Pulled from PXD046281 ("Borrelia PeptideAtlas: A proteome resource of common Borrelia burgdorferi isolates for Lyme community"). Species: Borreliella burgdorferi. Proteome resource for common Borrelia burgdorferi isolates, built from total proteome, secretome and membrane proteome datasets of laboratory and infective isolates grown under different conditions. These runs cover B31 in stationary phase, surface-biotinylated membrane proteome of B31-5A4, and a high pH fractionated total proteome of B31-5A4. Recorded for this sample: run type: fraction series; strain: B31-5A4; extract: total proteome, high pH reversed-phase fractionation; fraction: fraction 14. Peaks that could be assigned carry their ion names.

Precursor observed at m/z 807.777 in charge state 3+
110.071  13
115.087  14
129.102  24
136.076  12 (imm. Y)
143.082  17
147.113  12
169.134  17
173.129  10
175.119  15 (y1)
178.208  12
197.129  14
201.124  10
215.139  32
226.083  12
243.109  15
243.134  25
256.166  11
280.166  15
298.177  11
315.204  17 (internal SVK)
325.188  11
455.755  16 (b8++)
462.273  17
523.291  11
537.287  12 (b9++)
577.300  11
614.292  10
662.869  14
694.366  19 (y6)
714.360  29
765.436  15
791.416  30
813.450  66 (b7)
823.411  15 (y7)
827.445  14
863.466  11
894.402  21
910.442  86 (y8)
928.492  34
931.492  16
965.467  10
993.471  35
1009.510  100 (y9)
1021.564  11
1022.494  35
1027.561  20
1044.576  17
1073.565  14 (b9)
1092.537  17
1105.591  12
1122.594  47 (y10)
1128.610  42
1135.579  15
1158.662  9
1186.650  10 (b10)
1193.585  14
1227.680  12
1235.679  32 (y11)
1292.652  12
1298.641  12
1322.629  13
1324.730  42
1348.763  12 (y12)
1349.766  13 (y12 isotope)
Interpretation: (+42.01)-VLSVKEN(+0.98)PYLLIVSENGYGKR
Assignment confidence: near certain
Other contenders: none
Mods: acetylation on the N-terminus and deamidation on N7 | Elemental formula: C110H177N27O34 | Calculated monoisotopic mass: 2420.2951 Da | Matched intensity: 37% | Observed mass: 2420.309 Da | Order not shown by the fragments: V1-N7, N16-K20